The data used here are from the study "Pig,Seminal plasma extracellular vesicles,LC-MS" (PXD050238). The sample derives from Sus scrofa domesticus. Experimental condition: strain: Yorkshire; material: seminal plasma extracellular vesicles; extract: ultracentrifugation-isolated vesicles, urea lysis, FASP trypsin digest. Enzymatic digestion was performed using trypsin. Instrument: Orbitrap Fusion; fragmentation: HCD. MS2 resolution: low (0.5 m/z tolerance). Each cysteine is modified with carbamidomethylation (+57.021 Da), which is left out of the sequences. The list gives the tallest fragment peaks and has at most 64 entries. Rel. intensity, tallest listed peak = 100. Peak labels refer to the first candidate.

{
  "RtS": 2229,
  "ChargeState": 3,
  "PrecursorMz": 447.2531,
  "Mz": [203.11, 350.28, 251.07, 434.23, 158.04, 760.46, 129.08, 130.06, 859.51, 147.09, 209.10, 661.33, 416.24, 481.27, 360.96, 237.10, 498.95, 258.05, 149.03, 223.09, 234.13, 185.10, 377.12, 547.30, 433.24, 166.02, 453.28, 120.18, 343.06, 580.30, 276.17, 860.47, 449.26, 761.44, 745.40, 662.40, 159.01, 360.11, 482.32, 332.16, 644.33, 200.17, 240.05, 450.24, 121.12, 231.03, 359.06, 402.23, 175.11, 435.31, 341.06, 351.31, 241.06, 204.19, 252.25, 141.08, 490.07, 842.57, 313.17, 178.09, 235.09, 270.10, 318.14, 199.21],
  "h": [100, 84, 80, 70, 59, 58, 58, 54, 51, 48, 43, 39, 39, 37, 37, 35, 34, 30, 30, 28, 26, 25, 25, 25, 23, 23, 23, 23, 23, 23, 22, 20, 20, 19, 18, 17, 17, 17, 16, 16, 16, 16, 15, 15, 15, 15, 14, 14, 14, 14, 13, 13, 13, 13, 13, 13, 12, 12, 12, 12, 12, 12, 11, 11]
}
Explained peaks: 129.08: y1-H2O, 147.09: y1, 203.11: a2, 231.03: b2, 276.17: y2, 377.12: y3, 434.23: y4, 435.31: y4 iso1, 453.28: a4, 481.27: b4, 498.95: y9++, 547.30: y5, 580.30: b5, 644.33: y6-NH3, 661.33: y6, 662.40: y6 iso1, 760.46: y7, 761.44: y7 iso1, 859.51: y8, 860.47: y8 iso1
First choice: MVLHVVNLGTEK
Probability correct: 0.99
PTMs: none | Chemical formula: C59H102N16O17S | Calculated mass: 1338.7330 Da | Precursor error: +3.4 ppm | Explained intensity: 41% | Cleavages seen: 10 of 11 | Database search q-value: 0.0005 | Stretches of unproven order: M1-V2